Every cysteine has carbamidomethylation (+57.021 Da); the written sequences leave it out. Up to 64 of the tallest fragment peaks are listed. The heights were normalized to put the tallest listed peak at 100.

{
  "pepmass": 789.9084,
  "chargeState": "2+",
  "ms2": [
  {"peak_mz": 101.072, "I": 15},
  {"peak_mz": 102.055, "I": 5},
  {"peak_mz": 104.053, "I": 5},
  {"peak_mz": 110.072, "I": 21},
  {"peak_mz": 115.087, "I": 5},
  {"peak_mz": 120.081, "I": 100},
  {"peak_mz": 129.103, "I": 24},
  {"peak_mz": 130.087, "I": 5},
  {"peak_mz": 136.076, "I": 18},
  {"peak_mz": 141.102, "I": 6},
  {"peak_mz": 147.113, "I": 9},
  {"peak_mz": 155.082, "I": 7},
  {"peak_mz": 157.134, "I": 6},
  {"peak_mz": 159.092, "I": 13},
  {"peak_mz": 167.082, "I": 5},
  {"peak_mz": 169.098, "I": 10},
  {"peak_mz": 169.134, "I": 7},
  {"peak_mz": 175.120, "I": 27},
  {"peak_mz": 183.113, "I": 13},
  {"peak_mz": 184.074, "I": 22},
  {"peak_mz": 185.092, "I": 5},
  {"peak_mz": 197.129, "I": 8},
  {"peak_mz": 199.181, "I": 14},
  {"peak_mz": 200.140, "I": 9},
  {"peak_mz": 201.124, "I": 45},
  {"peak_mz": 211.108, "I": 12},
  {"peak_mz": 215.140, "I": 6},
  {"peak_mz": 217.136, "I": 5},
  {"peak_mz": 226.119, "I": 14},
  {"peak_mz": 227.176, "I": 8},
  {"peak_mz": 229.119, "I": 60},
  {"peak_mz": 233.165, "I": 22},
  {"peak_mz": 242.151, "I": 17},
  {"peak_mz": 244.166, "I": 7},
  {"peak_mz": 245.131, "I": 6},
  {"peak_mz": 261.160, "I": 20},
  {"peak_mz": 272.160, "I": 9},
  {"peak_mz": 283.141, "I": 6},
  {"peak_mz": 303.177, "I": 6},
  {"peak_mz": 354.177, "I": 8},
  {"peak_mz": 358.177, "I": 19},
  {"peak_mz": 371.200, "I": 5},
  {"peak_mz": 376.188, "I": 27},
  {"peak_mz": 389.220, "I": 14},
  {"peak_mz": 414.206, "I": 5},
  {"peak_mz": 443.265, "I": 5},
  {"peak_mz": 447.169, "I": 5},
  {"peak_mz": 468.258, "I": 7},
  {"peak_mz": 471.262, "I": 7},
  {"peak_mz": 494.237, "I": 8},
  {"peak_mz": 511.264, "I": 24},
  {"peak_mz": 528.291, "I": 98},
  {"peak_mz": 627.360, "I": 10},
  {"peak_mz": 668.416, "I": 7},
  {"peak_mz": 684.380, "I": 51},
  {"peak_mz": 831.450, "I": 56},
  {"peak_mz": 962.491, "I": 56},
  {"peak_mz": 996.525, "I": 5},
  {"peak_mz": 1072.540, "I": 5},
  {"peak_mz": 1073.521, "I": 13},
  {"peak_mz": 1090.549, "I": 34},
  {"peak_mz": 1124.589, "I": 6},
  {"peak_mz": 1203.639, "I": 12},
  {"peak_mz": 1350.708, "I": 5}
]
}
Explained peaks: 175.120 [y1], 303.177 [y3], 528.291 [y5], 627.360 [y6], 684.380 [y7], 831.450 [y8], 962.491 [y9], 1090.549 [y10], 1203.639 [y11], 1350.708 [y12], 229.119 [b2], 376.188 [b3], 511.264 [y5-NH3], 1073.521 [y10-NH3], 211.108 [b2-H2O], 358.177 [b3-H2O], 471.262 [b4-H2O], 102.055 [a1], 201.124 [a2], 169.134 [internal VP-CO], 197.129 [internal VP], 226.119 [internal PQ], 233.165 [internal FL-CO], 242.151 [internal LQ], 261.160 [internal FL], 283.141 [internal PQG], 354.177 [internal PQGA], 389.220 [internal FLQ], 101.072 [imm. Q], 104.053 [imm. M], 120.081 [imm. F]
Rank 1: EVFLQMFGVPQGAR
Match probability: 0.99
Modified residues: none; Molecular formula: C72H111N19O19S; Calculated mass: 1577.8024 Da; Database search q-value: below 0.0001; Protein match: Ribosome biogenesis protein BRX1 (NCU01524, Q1K5J6); Location: 159-172; Precursor neutral mass: 1577.802 Da; Order taken from the database: E1-V2, P10-Q11, G12-A13

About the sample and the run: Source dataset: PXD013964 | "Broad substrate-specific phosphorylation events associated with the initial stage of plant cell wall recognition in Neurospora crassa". Organism: Neurospora crassa. enzyme=trypsin. The mass spectrometer used for acquisition was Q Exactive.